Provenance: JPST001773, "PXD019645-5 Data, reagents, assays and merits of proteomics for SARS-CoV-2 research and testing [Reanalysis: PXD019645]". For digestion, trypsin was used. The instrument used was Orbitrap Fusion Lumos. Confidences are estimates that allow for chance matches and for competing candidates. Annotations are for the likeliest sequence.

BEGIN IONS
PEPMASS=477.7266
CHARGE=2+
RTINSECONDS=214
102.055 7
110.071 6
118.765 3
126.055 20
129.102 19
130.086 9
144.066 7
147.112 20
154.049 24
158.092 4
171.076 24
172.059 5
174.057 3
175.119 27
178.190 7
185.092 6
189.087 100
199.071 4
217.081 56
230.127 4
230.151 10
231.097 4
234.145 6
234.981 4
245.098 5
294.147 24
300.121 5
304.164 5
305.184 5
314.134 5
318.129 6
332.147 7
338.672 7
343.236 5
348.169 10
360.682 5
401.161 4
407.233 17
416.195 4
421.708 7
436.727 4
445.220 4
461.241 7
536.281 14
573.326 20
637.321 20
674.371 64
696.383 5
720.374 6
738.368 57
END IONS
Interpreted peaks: imm(E) 102.055, y1-H2O 129.102, y1-NH3 130.086, y1 147.112, a2 189.087, b2-H2O 199.071, b2 217.081, y2-CH4SO 230.151, int(ET) 231.097, y2 294.147, b3-H2O 300.121, int(ETT-H2O) 314.134, b3 318.129, int(ETT) 332.147, y3-CH4SO 343.236, y6-H2O^2+ 360.682, b4-H2O 401.161, y3 407.233, y5-CH4SO 573.326, y5 637.321, y6-CH4SO 674.371, y6 738.368
ID: SETTELM(ox)K (prob. 0.99)
Molecular formula: C38H67N9O17S | Monoisotopic mass: 953.4376 Da | Intensity explained: 67% | Order taken from the database: S1-E2, T4-E5